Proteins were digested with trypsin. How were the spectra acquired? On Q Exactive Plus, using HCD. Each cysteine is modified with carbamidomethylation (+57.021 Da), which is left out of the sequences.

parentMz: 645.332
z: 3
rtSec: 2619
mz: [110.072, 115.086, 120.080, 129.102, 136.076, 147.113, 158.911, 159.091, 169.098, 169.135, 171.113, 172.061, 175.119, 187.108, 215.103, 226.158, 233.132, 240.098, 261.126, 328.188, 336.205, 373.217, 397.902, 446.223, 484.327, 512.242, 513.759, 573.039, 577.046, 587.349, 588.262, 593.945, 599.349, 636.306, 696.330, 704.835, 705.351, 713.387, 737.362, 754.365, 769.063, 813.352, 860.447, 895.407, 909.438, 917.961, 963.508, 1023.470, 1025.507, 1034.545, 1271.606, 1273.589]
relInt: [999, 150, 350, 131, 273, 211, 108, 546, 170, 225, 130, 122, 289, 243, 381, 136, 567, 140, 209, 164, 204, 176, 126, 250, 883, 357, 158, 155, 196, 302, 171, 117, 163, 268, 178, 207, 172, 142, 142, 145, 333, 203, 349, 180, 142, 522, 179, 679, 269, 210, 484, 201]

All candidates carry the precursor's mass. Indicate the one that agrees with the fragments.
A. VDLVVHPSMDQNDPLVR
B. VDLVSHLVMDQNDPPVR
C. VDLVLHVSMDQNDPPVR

A fits best.

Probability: 99%
Labelled peaks:
imm. H 110.07
y1 175.12
a2 187.11
b2 215.10
b3 328.19
int. VVH 336.21
y4 484.33
y5 599.35
y11++ 636.31
y12++ 704.84
y13++ 754.37
y15++ 860.45
y16++ 917.96
y11 1271.61